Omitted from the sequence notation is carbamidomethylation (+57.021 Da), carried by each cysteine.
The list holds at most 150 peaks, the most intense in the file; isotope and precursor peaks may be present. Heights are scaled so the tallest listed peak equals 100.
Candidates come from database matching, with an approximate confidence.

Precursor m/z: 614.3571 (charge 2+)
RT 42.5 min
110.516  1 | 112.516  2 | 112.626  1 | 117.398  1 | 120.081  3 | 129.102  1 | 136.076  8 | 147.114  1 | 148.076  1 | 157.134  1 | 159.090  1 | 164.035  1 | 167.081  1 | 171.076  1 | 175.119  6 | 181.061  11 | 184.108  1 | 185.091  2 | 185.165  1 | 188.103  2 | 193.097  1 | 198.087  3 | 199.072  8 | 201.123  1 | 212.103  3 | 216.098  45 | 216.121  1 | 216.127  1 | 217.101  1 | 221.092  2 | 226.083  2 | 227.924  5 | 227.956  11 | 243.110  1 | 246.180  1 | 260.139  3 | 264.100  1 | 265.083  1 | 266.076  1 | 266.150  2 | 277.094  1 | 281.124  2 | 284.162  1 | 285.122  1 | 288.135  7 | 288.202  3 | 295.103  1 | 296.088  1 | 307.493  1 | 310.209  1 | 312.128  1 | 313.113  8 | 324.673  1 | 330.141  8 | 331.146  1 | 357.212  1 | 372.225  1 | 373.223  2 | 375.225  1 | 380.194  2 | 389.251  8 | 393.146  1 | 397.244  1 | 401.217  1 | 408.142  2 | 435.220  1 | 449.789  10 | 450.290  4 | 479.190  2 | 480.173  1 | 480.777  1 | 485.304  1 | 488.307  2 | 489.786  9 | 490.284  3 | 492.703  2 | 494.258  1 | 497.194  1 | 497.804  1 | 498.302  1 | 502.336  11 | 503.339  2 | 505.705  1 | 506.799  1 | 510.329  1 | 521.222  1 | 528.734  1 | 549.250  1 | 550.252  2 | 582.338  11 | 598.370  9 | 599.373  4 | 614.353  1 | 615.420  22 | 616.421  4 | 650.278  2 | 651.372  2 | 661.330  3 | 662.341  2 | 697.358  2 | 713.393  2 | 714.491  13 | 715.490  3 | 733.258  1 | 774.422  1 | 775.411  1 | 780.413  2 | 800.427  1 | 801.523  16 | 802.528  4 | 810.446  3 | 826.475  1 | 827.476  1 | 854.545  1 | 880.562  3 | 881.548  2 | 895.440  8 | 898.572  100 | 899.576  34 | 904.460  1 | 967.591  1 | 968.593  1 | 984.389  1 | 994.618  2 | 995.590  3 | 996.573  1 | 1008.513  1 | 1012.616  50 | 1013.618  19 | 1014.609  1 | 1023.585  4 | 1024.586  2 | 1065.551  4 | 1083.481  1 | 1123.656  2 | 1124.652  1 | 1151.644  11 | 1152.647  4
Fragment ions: y8+ at 898.572; y9+ at 1012.616; b2+ at 216.098; y8+ iso1 at 899.576; y9+ iso1 at 1013.618; y7+ at 801.523; y6+ at 714.491; y4+ at 502.336; y8++ at 449.789; b3+ at 330.141; b2-NH3+ at 199.072; b3-NH3+ at 313.113; y3+ at 389.251; y1+ at 175.119; y7+ iso1 at 802.528; y8++ iso1 at 450.290; y6+ iso1 at 715.490; y8-H2O+ at 880.562; y9-NH3+ at 995.590; internal-NP at 212.103; b2-H2O+ at 198.087; y2+ at 288.202; y8-NH3+ at 881.548; y4+ iso1 at 503.339; a2+ at 188.103; internal-PS at 185.091; y10-NH3+ at 1123.656; internal-PSV-H2O at 266.150; internal-PSVL at 397.244; b2+ iso1 at 217.101; internal-QN at 243.110; internal-PSVLL at 510.329; b5-NH3+ at 497.194; prec++ at 614.353; internal-PSV at 284.162; y10-NH3+ iso1 at 1124.652; y9-NH3++ at 498.302; y4-NH3+ at 485.304; y3-NH3+ at 372.225; b3+ iso1 at 331.146; internal-PS-H2O at 167.081; y9-H2O++ at 497.804; b3-H2O+ at 312.128; internal-NP-CO at 184.108
Ranked matches: {"SQNPSVLLTLR": "99%"}
Mods: none
Elemental formula: C53H94N16O17
Monoisotopic mass: 1226.6983 Da
Mass error: +1.1 ppm
Matched intensity: 63%
Bonds covered: 8 of 10
Measured neutral mass: 1226.700 Da
Likely also present: YGIDEYLEVK (2+, m/z 614.81): y1+ at 147.114; b2+ at 221.092; y2+ at 246.180; y3+ at 375.225; y4+ at 488.307; y5+ at 651.372; y6+ at 780.413; y7+ at 895.440; y9+ at 1065.551

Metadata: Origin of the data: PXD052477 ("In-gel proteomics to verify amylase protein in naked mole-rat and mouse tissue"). Organisms in this study: Mus musculus and Heterocephalus glaber. The study asks how naked mole-rat hearts handle glycogen under anoxia and whether amylase protein is present in naked mole-rat and mouse organs. Heart, liver and brain homogenates from both species were separated by SDS-PAGE, and bands in the expected amylase size ranges were excised and analysed by proteomics to verify amylase. Experimental condition: extract: in-gel tryptic digest. The proteins had been digested by trypsin. Fragmentation was carried out by HCD, with Orbitrap Exploris 480 as the instrument.